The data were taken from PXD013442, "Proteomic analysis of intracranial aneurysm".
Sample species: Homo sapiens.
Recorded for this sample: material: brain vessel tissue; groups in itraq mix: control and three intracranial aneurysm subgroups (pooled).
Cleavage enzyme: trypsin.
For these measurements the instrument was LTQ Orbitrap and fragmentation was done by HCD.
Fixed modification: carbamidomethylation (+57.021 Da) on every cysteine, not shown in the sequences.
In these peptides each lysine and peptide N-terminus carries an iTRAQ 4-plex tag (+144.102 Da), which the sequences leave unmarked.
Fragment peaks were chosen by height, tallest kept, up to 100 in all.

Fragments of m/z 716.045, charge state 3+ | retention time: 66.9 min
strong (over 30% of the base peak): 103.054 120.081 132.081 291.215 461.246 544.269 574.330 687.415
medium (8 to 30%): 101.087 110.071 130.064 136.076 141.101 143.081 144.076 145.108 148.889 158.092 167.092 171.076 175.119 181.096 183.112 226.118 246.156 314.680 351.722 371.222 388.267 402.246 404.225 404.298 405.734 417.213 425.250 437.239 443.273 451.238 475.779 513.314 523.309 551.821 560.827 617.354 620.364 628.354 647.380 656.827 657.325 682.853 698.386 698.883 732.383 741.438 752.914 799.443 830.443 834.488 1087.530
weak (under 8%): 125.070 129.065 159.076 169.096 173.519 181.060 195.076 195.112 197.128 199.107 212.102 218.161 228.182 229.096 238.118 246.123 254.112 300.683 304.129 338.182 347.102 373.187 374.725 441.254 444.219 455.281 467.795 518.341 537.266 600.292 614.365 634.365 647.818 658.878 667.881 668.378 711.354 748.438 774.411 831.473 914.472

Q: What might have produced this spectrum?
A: RPTEICADPQFIIGGATR
Certainty: near certain
Competing matches: none

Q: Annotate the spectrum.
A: y1 175.119; y4 404.225; y5 461.246; y6 574.330; y7 687.415; y8 834.488; b4 628.354; b4++ 314.680; b5 741.438; b5++ 371.222; b6++ 451.238; b8 1087.530; b8++ 544.269; b10++ 656.827; y1-NH3 158.092; y5-NH3 444.219; b10-H2O++ 647.818; CAD internal 347.102; PQF internal 373.187; Imm-F 120.081; intact tag 145.108; b10++ 13C 657.325

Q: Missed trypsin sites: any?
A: Missed sites: 0.